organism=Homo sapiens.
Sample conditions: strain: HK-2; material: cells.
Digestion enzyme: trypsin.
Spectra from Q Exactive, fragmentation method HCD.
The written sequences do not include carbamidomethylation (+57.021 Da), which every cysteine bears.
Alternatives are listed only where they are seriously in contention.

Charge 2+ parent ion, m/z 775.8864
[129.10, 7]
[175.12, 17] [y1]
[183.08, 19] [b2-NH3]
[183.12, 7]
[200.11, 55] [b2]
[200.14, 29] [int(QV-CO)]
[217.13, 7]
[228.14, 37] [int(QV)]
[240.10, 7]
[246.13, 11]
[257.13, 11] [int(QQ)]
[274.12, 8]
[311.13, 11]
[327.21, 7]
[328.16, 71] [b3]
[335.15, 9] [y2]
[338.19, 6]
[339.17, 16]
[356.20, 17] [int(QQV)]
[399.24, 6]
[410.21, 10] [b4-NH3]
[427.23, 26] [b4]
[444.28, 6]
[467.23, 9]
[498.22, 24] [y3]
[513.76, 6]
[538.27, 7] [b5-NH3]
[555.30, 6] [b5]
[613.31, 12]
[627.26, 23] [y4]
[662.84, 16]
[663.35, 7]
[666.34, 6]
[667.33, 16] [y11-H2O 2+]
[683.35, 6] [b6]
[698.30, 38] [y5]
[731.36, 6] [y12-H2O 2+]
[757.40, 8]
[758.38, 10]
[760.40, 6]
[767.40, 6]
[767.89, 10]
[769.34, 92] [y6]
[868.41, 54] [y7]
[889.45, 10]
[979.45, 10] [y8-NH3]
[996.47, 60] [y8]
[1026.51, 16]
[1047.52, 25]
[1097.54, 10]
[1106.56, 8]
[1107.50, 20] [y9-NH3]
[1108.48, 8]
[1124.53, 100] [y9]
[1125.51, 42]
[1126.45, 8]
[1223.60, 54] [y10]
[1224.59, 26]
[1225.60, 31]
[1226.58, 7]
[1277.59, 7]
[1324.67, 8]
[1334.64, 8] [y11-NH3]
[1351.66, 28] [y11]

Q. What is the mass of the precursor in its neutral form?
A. Applying (m/z − 1.00728) × 2 yields 1549.758 Da.

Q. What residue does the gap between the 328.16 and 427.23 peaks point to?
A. Here the gap is 99.07, a match for valine (V) with its residue mass of 99.07.

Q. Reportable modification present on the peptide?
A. None.

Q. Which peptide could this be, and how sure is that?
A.
#1 AQQVQQVAAEYCR | almost certain